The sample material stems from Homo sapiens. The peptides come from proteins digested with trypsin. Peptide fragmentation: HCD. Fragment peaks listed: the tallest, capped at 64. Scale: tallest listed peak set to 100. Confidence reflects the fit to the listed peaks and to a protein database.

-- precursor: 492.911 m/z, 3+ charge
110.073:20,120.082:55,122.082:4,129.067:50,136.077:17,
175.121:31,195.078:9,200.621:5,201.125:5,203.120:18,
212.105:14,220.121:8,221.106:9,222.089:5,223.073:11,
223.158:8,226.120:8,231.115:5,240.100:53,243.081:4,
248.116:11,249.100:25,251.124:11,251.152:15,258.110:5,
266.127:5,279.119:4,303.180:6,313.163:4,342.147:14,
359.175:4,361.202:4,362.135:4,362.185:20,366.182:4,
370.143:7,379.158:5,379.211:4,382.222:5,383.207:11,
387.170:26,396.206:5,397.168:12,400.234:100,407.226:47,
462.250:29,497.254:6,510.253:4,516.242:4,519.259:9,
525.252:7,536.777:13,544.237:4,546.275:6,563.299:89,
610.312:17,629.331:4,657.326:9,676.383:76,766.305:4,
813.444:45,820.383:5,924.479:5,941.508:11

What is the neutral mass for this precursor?
Using (m/z − 1.00728) × 3, the mass is 1475.711 Da.

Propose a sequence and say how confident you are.
EQFMQHLYPQR
Chance of being right: 0.99
Other contenders: none found

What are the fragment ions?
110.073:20 [immonium H],120.082:55 [immonium F],122.082:4 [none],129.067:50 [none],136.077:17 [immonium Y],
175.121:31 [y1],195.078:9 [none],200.621:5 [y3++],201.125:5 [none],203.120:18 [none],
212.105:14 [none],220.121:8 [none],221.106:9 [none],222.089:5 [none],223.073:11 [none],
223.158:8 [int. HL-CO],226.120:8 [int. PQ],231.115:5 [none],240.100:53 [b2-H2O],243.081:4 [none],
248.116:11 [none],249.100:25 [none],251.124:11 [int. FM-CO],251.152:15 [int. HL],258.110:5 [b2],
266.127:5 [int. QH],279.119:4 [int. FM],303.180:6 [y2],313.163:4 [none],342.147:14 [none],
359.175:4 [none],361.202:4 [none],362.135:4 [none],362.185:20 [none],366.182:4 [none],
370.143:7 [none],379.158:5 [none],379.211:4 [int. QHL],382.222:5 [y3-H2O],383.207:11 [y3-NH3],
387.170:26 [b3-H2O],396.206:5 [none],397.168:12 [int. MQH],400.234:100 [y3],407.226:47 [y6++],
462.250:29 [none],497.254:6 [none],510.253:4 [int. MQHL],516.242:4 [none],519.259:9 [none],
525.252:7 [none],536.777:13 [y8++],544.237:4 [int. FMQH],546.275:6 [y4-NH3],563.299:89 [y4],
610.312:17 [y9++],629.331:4 [none],657.326:9 [none],676.383:76 [y5],766.305:4 [none],
813.444:45 [y6],820.383:5 [none],924.479:5 [y7-NH3],941.508:11 [y7]